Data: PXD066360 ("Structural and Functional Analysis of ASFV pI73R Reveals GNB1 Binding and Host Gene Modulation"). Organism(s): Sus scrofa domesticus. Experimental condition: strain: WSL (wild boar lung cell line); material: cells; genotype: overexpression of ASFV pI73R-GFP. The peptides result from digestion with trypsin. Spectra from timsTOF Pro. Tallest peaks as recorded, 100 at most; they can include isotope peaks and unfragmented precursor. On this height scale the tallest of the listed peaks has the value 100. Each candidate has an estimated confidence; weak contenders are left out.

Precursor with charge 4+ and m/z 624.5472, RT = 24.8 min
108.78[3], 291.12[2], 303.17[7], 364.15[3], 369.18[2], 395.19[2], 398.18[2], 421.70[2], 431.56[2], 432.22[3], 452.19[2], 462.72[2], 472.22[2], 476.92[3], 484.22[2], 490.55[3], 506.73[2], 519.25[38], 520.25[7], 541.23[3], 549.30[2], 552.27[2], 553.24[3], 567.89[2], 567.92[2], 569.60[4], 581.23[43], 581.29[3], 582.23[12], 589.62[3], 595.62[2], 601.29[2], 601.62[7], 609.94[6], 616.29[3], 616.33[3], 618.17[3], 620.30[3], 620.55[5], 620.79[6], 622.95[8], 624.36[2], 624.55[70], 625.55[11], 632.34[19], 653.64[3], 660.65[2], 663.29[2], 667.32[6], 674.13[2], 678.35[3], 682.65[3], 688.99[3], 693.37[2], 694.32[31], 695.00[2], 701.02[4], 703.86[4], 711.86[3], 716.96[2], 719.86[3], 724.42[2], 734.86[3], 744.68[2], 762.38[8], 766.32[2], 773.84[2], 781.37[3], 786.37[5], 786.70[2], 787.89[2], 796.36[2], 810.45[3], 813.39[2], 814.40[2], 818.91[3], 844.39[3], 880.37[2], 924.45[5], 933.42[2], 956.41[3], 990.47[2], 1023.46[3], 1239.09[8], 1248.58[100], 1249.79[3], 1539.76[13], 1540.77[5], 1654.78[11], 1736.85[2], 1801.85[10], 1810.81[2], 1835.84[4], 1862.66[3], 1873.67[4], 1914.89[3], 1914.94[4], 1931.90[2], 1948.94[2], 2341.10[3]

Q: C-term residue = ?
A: It is arginine (R).

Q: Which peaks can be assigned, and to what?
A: 303.17 is y2 +QR, 432.22 is y3 +E, 519.25 is y4 +S, 632.34 is y5 +I, 924.45 is y7 +YE, 462.72 is y7(2+), 719.86 is y11(2+), 1539.76 is y12 +T, 1654.78 is y13 +D, 552.27 is y13(3+), 1801.85 is y14 +F, 601.29 is y14(3+), 1914.94 is y15 +I, 701.02 is y17(3+) +GE, 452.19 is b4, 581.23 is b5 +E, 291.12 is b5(2+), 694.32 is b6 +I, 956.41 is b8 +FD, 786.37 is b13(2+), 818.91 is y13-18(2+), 2341.10 is y19-17, 1023.46 is b17-18(2+), 553.24 is a5, 620.30 is precursor-17(4+), 624.55 is precursor(4+), 364.15 is int. FDT, 549.30 is int. KEKY, 520.25 is y4 isotope, 582.23 is b5 isotope, 620.55 is precursor-17(4+) isotope, 620.79 is precursor-17(4+) 2nd isotope, 1540.77 is y12 isotope

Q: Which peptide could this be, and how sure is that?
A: HQEGEIFDTEKEKYEISEQR (confident, 99%)

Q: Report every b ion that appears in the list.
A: b4, b5, b6, b8 and b13.

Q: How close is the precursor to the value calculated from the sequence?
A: m/z calculated: 624.5476. Resulting error: -0.6 ppm.

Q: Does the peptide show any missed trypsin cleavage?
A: 2, C-terminal to K11 and K13.